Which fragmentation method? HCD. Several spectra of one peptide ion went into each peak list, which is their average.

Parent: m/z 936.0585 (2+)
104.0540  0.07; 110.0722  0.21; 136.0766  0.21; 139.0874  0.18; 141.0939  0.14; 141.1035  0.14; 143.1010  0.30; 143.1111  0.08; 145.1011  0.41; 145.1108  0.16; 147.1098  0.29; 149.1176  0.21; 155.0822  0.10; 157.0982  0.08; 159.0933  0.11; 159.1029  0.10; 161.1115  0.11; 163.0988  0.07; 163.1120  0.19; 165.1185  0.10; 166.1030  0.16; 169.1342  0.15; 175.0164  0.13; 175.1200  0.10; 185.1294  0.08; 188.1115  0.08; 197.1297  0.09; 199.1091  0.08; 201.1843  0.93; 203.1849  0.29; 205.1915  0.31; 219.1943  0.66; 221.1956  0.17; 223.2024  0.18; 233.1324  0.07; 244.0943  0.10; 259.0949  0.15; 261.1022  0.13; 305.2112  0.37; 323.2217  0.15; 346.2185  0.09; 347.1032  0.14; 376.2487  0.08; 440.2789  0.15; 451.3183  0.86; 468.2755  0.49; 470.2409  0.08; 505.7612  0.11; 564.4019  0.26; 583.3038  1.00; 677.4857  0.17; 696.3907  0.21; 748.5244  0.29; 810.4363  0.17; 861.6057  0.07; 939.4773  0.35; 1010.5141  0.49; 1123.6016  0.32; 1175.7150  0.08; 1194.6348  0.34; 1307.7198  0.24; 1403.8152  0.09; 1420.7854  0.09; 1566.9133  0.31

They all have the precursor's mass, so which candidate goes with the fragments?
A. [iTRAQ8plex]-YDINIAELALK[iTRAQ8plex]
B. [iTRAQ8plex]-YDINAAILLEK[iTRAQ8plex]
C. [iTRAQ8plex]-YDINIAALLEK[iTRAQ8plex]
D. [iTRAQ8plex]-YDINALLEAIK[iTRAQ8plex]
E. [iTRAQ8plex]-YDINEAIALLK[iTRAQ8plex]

Result: E, [iTRAQ8plex]-YDINEAIALLK[iTRAQ8plex].

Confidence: firm, 99%
Fragment matches: 136.08 Y immonium; 185.13 internal AI; 244.09 internal NE; 305.21 whole tag; 440.28 a1; 451.32 y1; 468.28 b1; 564.40 y2; 583.30 b2; 677.49 y3; 696.39 b3; 748.52 y4; 810.44 b4; 861.61 y5; 939.48 b5; 1010.51 b6; 1123.60 b7; 1175.72 y8; 1194.63 b8; 1307.72 b9; 1420.79 b10